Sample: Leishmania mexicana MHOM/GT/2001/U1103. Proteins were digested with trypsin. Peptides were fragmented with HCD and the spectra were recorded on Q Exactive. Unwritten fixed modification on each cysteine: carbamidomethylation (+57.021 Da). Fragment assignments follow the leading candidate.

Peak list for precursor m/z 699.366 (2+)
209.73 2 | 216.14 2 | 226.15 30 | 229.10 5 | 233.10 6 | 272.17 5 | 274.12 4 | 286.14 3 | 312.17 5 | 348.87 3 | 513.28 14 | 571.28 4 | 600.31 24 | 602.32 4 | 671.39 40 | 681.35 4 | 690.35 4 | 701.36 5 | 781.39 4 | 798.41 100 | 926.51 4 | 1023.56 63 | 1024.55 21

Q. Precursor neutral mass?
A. The calculation (m/z − 1.00728) × 2 returns 1396.717 Da.

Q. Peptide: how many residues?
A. 14 residues long.

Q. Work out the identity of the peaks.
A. 513.28 y5 | 701.36 y7 | 926.51 y9 | 1023.56 y10 | 274.12 b3 | 600.31 b6 | 798.41 b8 | 312.17 y3-17 | 781.39 b8-17 | 690.35 parent-18^2 | 226.15 internal PK | 233.10 internal MT

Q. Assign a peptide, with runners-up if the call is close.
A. AAMTPKPTSPSPGR (0.99)